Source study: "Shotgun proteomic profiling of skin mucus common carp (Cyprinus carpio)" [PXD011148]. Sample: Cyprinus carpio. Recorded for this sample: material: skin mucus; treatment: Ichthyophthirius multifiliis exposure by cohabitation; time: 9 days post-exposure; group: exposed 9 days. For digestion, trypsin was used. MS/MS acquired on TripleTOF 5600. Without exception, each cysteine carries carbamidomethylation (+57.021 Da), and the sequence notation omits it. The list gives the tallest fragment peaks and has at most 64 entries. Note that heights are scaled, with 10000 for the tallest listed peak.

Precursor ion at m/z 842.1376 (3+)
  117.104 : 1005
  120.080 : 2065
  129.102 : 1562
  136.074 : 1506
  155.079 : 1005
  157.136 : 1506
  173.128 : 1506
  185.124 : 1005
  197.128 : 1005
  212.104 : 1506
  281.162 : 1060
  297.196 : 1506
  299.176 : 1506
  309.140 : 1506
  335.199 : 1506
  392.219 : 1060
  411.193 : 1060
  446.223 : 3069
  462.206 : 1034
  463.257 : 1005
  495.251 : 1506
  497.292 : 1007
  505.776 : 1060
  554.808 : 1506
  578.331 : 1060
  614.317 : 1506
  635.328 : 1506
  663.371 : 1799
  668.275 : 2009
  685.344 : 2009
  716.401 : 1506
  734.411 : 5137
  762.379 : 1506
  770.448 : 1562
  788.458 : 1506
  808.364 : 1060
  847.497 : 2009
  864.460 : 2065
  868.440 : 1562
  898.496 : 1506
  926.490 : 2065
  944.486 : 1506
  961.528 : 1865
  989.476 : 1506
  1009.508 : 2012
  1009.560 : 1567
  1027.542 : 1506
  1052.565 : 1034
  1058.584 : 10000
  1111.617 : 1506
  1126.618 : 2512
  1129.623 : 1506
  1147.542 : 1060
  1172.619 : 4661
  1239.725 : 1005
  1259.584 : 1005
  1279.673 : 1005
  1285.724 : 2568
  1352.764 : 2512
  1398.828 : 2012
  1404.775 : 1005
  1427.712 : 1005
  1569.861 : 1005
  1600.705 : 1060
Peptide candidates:
1) ALKEENIQTVLINPNIATVQTSK, very strong, 99%
Modified residues: none
Precursor error: +0.1 ppm
Bond coverage: 12 of 22
Observed mass: 2523.391 Da
What each peak is:
463.257 y4
663.371 y6
734.411 y7
847.497 y8
961.528 y9
1058.584 y10
1172.619 y11
1285.724 y12
685.344 b6
926.490 b8
1027.542 b9
1126.618 b10
1352.764 b12
129.102 y1-18
446.223 y4-17
716.401 y7-18
554.808 b10-18^2+
157.136 a2
898.496 a8
212.104 NP internal